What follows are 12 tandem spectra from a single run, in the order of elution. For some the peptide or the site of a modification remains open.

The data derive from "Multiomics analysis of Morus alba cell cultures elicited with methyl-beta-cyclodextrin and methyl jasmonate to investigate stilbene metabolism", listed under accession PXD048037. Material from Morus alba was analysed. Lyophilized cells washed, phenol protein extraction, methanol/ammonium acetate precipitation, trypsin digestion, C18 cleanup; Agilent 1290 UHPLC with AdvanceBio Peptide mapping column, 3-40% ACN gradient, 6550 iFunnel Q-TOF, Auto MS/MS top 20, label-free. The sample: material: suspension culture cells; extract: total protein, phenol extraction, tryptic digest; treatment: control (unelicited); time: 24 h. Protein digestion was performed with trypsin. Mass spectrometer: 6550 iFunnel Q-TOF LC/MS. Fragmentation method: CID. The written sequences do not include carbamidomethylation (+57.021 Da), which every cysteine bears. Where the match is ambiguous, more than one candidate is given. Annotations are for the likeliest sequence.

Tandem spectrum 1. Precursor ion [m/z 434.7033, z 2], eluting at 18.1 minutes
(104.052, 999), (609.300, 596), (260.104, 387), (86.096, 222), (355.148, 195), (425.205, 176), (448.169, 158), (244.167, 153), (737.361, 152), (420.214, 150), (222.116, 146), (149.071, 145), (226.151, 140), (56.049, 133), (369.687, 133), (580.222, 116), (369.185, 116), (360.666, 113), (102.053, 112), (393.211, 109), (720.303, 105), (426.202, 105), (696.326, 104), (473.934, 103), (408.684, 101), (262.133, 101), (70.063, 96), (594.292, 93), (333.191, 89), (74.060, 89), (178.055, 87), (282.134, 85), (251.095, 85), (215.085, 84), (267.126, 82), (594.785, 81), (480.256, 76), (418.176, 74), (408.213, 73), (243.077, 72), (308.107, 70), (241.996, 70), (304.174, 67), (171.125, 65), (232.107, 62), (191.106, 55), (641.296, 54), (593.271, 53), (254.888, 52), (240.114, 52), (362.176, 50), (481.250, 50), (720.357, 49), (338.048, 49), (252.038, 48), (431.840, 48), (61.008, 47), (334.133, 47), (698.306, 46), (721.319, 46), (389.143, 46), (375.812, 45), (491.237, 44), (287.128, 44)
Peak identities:
| m/z | ion |
|---|---|
| 74.060 | immonium T |
| 104.052 | immonium M |
| 243.077 | b2-NH3 |
| 260.104 | b2 |
| 333.191 | y3 |
| 360.666 | y6-NH3^2+ |
| 369.185 | y6^2+ |
| 389.143 | b3 |
| 480.256 | y4 |
| 609.300 | y5 |
| 737.361 | y6 |
Top candidate: MQEFTGR (confidence 0.90)
Precursor error: +1.3 ppm; Stretches of unproven order: T5-R7

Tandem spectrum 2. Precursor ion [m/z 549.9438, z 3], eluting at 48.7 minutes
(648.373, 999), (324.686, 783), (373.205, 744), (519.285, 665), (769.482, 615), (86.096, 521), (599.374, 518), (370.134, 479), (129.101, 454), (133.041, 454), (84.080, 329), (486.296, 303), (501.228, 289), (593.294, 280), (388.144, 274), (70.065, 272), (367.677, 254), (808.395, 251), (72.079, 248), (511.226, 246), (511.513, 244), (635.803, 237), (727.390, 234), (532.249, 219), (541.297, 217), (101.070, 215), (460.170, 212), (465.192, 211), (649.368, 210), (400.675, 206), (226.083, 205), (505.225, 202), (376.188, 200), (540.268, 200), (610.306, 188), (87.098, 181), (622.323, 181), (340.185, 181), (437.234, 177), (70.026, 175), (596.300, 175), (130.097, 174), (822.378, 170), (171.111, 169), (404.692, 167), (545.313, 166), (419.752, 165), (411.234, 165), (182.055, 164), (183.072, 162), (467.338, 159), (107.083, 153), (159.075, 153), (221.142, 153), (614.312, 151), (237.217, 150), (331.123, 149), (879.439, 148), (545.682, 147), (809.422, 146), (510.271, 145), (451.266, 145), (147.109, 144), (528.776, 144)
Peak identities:
| m/z | ion |
|---|---|
| 70.065 | immonium P |
| 84.080 | immonium K-NH3 |
| 86.096 | immonium L/I |
| 129.101 | y1-H2O |
| 133.041 | immonium C(cam) |
| 324.686 | y6^2+ |
| 340.185 | int. PLE |
| 540.268 | b5 |
| 593.294 | b6-H2O |
| 648.373 | y6 |
| 808.395 | y7 |
| 879.439 | y8 |
Top candidate: EAPLEAASACPGIYAK (confidence 0.90)
Precursor error: +7.4 ppm; Stretches of unproven order: E1-E5, A6-S8, P11-K16

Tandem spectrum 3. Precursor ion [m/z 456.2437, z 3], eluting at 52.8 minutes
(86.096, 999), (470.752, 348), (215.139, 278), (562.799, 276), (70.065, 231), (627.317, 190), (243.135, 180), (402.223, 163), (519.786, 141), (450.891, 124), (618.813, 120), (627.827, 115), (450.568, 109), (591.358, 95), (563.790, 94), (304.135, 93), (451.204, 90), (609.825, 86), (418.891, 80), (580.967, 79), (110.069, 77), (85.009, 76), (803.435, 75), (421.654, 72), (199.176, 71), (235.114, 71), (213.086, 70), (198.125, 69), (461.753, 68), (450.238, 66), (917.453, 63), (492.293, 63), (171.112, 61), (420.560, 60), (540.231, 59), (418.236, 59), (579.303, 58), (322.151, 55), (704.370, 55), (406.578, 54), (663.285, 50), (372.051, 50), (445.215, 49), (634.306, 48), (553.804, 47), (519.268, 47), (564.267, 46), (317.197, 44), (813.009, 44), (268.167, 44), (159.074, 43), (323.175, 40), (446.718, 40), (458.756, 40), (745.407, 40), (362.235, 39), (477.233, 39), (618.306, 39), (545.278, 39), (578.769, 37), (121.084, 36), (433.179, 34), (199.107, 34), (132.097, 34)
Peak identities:
| m/z | ion |
|---|---|
| 70.065 | immonium P |
| 86.096 | immonium L/I |
| 110.069 | immonium H |
| 171.112 | int. GL |
| 213.086 | int. PD |
| 215.139 | a2 |
| 243.135 | b2 |
| 322.151 | int. SPH |
| 402.223 | y7^2+ |
| 450.238 | precursor-H2O^3+ |
| 450.568 | precursor-NH3^3+ |
| 461.753 | y8-H2O^2+ |
| 470.752 | y8^2+ |
| 492.293 | y4 |
| 562.799 | y10^2+ |
| 564.267 | b5 |
| 591.358 | y5 |
| 618.306 | y11-H2O^2+ |
| 618.813 | y11-NH3^2+ |
| 627.317 | y11^2+ |
| 803.435 | y7 |
Top candidate: LESPHPDVGLFR (confidence 0.99)
Precursor error: +3.8 ppm; Stretches of unproven order: S3-P4, P6-D7, G9-R12

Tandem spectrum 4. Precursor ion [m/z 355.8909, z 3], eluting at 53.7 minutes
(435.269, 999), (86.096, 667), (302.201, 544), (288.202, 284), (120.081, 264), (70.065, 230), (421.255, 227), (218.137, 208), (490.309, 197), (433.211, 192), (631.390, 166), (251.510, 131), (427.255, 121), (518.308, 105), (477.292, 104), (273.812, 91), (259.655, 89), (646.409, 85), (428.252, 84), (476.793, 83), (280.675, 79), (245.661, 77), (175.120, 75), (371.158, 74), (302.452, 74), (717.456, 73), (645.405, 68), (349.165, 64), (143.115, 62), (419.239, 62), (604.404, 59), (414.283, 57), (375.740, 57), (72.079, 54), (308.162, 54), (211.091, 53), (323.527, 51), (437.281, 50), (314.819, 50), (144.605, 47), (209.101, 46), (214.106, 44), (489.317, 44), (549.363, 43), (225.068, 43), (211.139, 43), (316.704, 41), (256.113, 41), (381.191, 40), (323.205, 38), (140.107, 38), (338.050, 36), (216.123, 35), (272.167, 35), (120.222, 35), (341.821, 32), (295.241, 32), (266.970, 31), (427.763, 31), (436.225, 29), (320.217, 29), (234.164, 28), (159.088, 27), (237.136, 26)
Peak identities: -
Top candidate: unknown

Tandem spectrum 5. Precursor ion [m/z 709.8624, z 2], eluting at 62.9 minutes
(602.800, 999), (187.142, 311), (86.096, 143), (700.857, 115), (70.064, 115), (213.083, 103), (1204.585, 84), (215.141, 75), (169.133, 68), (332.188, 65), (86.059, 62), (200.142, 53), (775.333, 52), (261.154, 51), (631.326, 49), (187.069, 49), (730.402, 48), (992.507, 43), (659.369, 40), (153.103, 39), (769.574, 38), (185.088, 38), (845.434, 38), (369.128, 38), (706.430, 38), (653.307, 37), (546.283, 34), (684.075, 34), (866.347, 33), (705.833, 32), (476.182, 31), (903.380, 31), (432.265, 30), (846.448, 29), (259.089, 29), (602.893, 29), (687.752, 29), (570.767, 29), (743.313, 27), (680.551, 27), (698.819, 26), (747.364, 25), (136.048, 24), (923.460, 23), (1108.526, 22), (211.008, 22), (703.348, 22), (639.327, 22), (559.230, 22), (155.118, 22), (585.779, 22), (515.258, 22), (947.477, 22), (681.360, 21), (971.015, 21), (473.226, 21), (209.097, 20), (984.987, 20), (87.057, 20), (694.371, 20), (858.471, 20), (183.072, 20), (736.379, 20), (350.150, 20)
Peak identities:
| m/z | ion |
|---|---|
| 70.064 | immonium P |
| 86.096 | immonium L/I |
| 187.069 | int. DA |
| 187.142 | a2 |
| 215.141 | b2 |
| 261.154 | y2 |
| 332.188 | y3 |
| 546.283 | y5 |
| 602.800 | y11^2+ |
| 653.307 | y12^2+ |
| 659.369 | y6 |
| 700.857 | precursor-H2O^2+ |
| 730.402 | y7 |
| 845.434 | y8 |
| 992.507 | y9 |
| 1204.585 | y11 |
Top candidate: LTPDFDALDVANK (confidence 0.99)
Precursor error: +0.9 ppm; Stretches of unproven order: P3-D4, D9-V10, N12-K13

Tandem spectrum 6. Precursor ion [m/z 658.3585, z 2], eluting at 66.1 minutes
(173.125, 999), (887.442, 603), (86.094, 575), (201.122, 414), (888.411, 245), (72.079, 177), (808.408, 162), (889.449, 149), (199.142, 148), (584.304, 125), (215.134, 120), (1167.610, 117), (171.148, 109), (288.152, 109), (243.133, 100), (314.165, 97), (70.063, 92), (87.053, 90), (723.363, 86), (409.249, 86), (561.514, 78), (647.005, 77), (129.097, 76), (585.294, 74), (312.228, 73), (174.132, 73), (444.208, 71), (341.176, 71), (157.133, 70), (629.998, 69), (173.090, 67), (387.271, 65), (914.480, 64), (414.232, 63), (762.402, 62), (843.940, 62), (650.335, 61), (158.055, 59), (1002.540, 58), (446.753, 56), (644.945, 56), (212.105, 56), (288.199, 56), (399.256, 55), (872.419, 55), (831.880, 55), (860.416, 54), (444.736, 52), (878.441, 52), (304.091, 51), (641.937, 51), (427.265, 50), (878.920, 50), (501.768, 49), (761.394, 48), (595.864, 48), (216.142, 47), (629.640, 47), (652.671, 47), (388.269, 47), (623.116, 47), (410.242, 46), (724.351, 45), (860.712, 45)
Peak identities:
| m/z | ion |
|---|---|
| 72.079 | immonium V |
| 86.094 | immonium L/I |
| 215.134 | a2 |
| 243.133 | b2 |
| 288.199 | y2 |
| 314.165 | b3 |
| 387.271 | y3 |
| 409.249 | b4-H2O |
| 501.768 | y8^2+ |
| 761.394 | y6 |
| 872.419 | y7-NH3 |
| 889.449 | y7 |
| 1002.540 | y8 |
Top candidate: ELAIQNMEVLR (confidence 0.99)
Precursor error: +4.5 ppm; Stretches of unproven order: E1-L2, N6-E8, L10-R11

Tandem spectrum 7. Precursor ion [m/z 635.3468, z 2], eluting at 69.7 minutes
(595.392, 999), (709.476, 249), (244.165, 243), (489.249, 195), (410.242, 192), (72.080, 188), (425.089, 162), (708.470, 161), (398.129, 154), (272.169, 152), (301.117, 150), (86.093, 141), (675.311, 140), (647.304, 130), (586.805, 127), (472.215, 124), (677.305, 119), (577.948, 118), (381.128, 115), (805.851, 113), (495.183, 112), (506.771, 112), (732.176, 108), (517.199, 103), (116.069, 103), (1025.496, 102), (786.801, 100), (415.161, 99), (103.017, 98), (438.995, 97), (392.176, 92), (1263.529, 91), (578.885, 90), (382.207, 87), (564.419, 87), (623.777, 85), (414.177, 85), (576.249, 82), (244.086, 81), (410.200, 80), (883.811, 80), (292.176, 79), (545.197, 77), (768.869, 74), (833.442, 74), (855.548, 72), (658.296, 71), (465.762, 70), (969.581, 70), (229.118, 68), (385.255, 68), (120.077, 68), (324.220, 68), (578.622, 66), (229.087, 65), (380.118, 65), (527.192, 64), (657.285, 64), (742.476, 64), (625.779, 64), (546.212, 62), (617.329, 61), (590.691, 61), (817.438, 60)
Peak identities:
| m/z | ion |
|---|---|
| 272.169 | y2 |
| 301.117 | b4 |
| 385.255 | y3 |
| 398.129 | b5-NH3 |
| 415.161 | b5 |
| 545.197 | b6-NH3 |
| 595.392 | y5 |
| 675.311 | b7 |
| 708.470 | y6 |
| 855.548 | y7 |
| 969.581 | y8 |
Top candidate: ADGGNFIPIIPR (confidence 0.90)
Precursor error: -6.8 ppm; Stretches of unproven order: A1-G4, P8-I9, P11-R12

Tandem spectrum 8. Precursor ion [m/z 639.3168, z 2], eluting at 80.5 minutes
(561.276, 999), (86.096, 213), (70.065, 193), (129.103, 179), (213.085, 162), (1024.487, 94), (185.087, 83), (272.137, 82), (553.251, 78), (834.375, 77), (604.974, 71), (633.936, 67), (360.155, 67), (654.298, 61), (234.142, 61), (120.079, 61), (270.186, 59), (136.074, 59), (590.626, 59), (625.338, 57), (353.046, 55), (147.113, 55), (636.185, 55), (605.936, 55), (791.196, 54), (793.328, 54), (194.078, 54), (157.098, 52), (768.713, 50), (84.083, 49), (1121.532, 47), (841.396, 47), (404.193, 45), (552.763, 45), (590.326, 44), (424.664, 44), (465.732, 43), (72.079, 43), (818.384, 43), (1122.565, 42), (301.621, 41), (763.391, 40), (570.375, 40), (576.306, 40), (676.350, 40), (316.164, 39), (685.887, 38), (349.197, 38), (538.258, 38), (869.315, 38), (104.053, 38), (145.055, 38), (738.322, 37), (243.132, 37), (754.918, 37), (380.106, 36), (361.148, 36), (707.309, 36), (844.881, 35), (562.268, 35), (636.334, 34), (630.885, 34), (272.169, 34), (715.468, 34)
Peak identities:
| m/z | ion |
|---|---|
| 70.065 | immonium P |
| 72.079 | immonium V |
| 86.096 | immonium L/I |
| 104.053 | immonium M |
| 120.079 | immonium F |
| 129.103 | a2 |
| 147.113 | y1 |
| 157.098 | b2 |
| 213.085 | int. PD |
| 349.197 | y3 |
| 360.155 | int. PDF |
| 552.763 | y9-NH3^2+ |
| 561.276 | y9^2+ |
| 562.268 | int. DFWL |
| 576.306 | y5 |
| 1024.487 | y8 |
| 1121.532 | y9 |
Top candidate: GVPDFWLNAMK (confidence 0.85) / none of these (confidence 0.15)
Precursor error: -6.6 ppm; Stretches of unproven order: G1-V2, D4-W6, L7-N8, A9-M10

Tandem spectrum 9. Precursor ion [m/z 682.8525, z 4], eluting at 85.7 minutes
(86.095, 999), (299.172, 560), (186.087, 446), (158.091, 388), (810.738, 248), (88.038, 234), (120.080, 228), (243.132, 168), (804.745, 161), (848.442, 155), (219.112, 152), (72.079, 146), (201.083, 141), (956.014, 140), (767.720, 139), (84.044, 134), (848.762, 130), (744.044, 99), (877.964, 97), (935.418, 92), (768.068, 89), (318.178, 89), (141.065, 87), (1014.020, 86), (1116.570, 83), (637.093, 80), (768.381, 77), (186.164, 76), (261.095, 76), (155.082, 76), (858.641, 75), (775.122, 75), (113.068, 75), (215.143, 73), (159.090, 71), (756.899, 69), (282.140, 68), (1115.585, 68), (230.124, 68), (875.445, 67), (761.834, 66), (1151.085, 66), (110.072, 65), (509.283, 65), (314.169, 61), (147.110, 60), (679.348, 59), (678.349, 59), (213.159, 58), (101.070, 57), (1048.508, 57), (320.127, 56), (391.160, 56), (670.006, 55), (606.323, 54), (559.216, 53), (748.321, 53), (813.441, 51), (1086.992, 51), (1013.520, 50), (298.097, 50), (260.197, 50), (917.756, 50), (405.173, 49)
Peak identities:
| m/z | ion |
|---|---|
| 72.079 | immonium V |
| 84.044 | immonium E-H2O |
| 86.095 | immonium L/I |
| 88.038 | immonium D |
| 101.070 | immonium Q |
| 110.072 | immonium H |
| 120.080 | immonium F |
| 147.110 | y1 |
| 158.091 | a2 |
| 186.087 | b2 |
| 243.132 | int. IE |
| 260.197 | y2 |
| 282.140 | b3-NH3 |
| 299.172 | b3 |
| 314.169 | int. AIE |
| 391.160 | int. DQF |
| 405.173 | int. EAGF |
| 678.349 | precursor-H2O^4+ |
| 744.044 | y20^3+ |
| 756.899 | y13^2+ |
| 767.720 | y21^3+ |
| 810.738 | y22^3+ |
| 813.441 | y14^2+ |
| 848.442 | y23^3+ |
| 877.964 | y15^2+ |
| 956.014 | y17^2+ |
| 1013.520 | y18^2+ |
| 1014.020 | y18^2+ iso1 |
| 1151.085 | y21^2+ |
Top candidate: NAIEAGFDGVEIHAAHGYLIDQFLK (confidence 0.90)
Precursor error: +5.6 ppm; Stretches of unproven order: N1-A2, G6-F7, G9-V10, H13-F23

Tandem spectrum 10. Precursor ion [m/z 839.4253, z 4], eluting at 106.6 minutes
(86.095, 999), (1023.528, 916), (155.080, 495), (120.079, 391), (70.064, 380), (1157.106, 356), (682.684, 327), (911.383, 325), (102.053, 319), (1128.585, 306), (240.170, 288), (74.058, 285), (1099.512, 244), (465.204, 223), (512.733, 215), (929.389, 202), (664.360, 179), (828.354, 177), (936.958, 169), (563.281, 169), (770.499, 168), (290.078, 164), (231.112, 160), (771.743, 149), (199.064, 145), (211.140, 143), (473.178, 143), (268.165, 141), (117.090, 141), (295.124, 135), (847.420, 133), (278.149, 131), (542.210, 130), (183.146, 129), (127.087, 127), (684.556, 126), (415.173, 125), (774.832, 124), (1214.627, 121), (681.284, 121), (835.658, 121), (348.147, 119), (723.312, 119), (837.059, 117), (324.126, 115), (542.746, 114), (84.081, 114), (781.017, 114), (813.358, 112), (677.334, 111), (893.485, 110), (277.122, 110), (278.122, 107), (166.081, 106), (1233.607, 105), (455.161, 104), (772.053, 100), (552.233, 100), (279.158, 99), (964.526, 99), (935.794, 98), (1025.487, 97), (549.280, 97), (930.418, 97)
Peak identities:
| m/z | ion |
|---|---|
| 70.064 | immonium P |
| 84.081 | immonium K-NH3 |
| 86.095 | immonium L/I |
| 120.079 | immonium F |
| 127.087 | int. GP-CO |
| 155.080 | int. GP |
| 268.165 | int. IGP |
| 278.149 | y2 |
| 324.126 | b3 |
| 465.204 | b8^2+ |
| 512.733 | b9-H2O^2+ |
| 542.210 | int. PVDDD |
| 552.233 | b5 |
| 664.360 | y6 |
| 681.284 | b6 |
| 682.684 | y19^3+ |
| 771.743 | y22^3+ |
| 828.354 | b7 |
| 893.485 | y8 |
| 911.383 | b8-H2O |
| 929.389 | b8 |
| 964.526 | y9 |
| 1023.528 | y19^2+ |
| 1099.512 | b10 |
| 1128.585 | y21^2+ |
| 1157.106 | y22^2+ |
Top candidate: DHAEVEFTIGPIPVDDDIGKEIATQITTAMK (confidence 0.90)
Precursor error: +0.6 ppm; Stretches of unproven order: D1-A3, E4-V5, P11-I12, P13-I22, T24-Q25, I26-A29, M30-K31

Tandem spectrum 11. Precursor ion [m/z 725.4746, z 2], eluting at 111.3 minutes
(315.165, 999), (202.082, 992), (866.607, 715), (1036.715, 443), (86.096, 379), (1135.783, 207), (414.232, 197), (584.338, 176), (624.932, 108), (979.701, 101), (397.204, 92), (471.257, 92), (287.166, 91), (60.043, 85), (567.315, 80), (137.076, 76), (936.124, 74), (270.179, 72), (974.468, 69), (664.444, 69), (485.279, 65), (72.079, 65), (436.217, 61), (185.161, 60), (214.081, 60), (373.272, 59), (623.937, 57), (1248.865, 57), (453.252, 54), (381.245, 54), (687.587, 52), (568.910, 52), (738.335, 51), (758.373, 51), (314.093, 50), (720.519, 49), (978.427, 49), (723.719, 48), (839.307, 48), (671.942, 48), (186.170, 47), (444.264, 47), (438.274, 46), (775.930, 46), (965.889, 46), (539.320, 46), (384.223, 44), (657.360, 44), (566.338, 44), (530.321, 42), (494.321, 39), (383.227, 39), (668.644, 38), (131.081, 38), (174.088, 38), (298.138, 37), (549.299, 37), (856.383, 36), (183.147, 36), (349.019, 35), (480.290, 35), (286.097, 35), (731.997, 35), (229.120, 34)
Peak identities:
| m/z | ion |
|---|---|
| 60.043 | a1 |
| 72.079 | immonium V |
| 86.096 | immonium L/I |
| 174.088 | a2 |
| 202.082 | b2 |
| 270.179 | int. IVG |
| 287.166 | a3 |
| 298.138 | b3-NH3 |
| 315.165 | b3 |
| 384.223 | int. NIVG |
| 397.204 | b4-NH3 |
| 414.232 | b4 |
| 453.252 | b5-H2O |
| 471.257 | b5 |
| 566.338 | b6-H2O |
| 567.315 | b6-NH3 |
| 584.338 | b6 |
| 624.932 | y12^2+ |
| 866.607 | y8 |
| 979.701 | y9 |
| 1036.715 | y10 |
| 1135.783 | y11 |
| 1248.865 | y12 |
Top candidate: SNIVGLPVALLLLK (confidence 0.90)
Precursor error: +1.1 ppm; Stretches of unproven order: S1-N2, P7-K14

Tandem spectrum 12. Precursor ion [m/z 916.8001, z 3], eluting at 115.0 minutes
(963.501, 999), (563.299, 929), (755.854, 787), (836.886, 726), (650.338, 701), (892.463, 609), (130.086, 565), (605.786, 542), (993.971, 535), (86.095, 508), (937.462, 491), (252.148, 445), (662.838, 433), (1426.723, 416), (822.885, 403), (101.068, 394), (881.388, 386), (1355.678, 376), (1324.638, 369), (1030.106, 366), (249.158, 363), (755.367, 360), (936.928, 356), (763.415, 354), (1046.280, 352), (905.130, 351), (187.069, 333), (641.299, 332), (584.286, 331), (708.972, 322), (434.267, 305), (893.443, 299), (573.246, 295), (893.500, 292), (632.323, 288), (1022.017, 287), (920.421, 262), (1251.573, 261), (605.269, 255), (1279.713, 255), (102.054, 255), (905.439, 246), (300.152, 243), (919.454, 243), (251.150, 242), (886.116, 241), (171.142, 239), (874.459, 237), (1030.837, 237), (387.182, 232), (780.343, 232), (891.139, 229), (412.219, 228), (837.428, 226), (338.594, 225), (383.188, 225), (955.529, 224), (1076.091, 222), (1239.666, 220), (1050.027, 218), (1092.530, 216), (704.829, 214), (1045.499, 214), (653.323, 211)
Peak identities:
| m/z | ion |
|---|---|
| 86.095 | immonium L/I |
| 130.086 | y1-NH3 |
| 251.150 | b2 |
| 434.267 | y4 |
| 563.299 | y5 |
| 605.786 | b11^2+ |
| 632.323 | y6-H2O |
| 650.338 | y6 |
| 653.323 | b12-H2O^2+ |
| 755.367 | b14^2+ |
| 763.415 | y7 |
| 836.886 | b15^2+ |
| 874.459 | y8-H2O |
| 892.463 | y8 |
| 893.443 | b16^2+ |
| 919.454 | b8-H2O |
| 937.462 | b8 |
| 963.501 | y9 |
| 1050.027 | b19^2+ |
| 1239.666 | y11 |
Top candidate: IHESLDELGTDLADYIAELSETSVK (confidence 0.90)
Precursor error: +14.4 ppm; Stretches of unproven order: I1-H2, E3-L8, G9-D11, L12-D14, T22-K25